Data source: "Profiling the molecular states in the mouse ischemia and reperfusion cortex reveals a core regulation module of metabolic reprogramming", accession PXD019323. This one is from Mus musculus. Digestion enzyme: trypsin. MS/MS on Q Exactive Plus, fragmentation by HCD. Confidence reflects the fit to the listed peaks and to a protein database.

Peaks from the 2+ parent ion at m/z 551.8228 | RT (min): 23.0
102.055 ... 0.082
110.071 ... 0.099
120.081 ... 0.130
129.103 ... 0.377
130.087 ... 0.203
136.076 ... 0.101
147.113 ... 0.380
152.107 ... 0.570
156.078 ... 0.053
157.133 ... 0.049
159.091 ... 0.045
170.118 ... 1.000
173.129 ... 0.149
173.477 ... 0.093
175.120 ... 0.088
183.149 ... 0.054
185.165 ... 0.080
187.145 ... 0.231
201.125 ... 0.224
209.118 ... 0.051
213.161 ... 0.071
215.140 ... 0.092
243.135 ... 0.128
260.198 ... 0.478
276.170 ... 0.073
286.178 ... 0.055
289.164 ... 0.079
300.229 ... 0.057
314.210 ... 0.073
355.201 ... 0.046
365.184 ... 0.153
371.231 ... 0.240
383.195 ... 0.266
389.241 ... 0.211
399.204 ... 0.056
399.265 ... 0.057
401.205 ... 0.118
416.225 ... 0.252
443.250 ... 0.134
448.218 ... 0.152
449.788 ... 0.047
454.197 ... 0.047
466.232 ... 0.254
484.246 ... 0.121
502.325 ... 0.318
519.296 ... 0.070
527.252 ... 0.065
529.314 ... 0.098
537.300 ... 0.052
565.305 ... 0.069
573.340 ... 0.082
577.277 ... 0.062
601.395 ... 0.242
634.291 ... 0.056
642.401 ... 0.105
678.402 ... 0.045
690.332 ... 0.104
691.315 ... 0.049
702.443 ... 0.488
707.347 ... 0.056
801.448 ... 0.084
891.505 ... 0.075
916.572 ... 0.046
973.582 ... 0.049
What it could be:
1) EGK(hib)TVIELK (0.90)
Modifications: hydroxyisobutyrylation on K3
Elemental formula: C49H87N11O17
Mass error: +2.6 ppm
Intensity explained: 40%
Backbone bonds with an ion: 7 of 8
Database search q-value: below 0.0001
Protein match: Leukocyte surface antigen CD47 (Cd47, Q61735)
Measured neutral mass: 1101.631 Da
Residues whose order the peaks leave open: E1-G2
Matched peaks: y1 at 147.11 | y2 at 260.20 | y3 at 389.24 | y4 at 502.33 | y5 at 601.40 | y6 at 702.44 | y7 at 916.57 | b3 at 401.21 | y1-H2O at 129.10 | y1-NH3 at 130.09 | y3-H2O at 371.23 | y7-H2O++ at 449.79 | b3-H2O at 383.20 | b4-H2O at 484.25 | a1 at 102.06 | int TVI at 314.21 | int TVIE at 443.25